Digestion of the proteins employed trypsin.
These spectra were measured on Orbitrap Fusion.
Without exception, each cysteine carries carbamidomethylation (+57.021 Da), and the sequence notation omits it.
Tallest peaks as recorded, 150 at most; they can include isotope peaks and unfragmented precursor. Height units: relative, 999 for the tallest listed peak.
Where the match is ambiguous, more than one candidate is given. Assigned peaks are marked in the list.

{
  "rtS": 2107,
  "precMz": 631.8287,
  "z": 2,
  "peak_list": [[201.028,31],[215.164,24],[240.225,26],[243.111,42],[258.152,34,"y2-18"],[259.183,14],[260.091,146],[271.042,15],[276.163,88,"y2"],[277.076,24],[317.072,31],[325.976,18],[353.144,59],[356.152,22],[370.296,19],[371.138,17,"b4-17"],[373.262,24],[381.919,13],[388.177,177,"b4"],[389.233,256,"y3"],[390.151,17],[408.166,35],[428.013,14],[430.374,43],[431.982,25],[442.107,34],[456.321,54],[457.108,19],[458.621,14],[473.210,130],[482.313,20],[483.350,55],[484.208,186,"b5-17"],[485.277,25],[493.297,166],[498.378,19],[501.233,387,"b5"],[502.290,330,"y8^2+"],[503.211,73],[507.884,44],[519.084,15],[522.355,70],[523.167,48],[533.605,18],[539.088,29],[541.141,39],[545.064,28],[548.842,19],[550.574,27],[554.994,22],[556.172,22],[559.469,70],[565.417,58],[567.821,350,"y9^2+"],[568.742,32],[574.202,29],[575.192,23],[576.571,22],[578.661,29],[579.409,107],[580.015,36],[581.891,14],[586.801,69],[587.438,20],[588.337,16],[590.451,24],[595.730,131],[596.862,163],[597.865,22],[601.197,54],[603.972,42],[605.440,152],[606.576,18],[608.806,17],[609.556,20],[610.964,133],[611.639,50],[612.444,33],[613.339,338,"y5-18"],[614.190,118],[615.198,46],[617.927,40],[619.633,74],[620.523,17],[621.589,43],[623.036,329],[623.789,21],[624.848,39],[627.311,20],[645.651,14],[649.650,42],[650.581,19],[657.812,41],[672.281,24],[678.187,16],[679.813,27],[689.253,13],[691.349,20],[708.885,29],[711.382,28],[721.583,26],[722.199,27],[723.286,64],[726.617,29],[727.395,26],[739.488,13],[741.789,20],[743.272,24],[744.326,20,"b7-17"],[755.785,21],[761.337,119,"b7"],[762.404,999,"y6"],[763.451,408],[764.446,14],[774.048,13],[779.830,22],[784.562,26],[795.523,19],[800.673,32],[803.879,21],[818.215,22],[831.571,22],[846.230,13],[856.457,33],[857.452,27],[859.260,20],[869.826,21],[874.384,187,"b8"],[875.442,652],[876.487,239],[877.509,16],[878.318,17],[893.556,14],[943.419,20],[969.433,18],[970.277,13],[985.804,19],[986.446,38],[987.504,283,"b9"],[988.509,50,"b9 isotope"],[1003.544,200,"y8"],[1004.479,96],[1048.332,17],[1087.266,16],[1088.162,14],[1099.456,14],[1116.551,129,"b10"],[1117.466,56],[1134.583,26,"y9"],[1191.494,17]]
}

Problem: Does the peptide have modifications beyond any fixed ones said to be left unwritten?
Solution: No, there is none to report.

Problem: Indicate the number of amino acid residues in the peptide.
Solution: Its length is 11 residues.

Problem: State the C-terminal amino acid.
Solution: Lysine, written K.

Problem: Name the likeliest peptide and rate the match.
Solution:
  AGMQIMELLEK - 0.99

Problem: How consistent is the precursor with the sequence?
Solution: We calculate m/z 631.8278, so the error is +1.4 ppm.

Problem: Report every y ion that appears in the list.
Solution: y2, y3, y6, y8 and y9.

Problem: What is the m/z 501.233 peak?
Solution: m/z 501.233 corresponds to b5, i.e. the first 5 residues (AGMQI), charge 1+.

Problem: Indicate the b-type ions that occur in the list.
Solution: b4, b5, b7, b8, b9 and b10.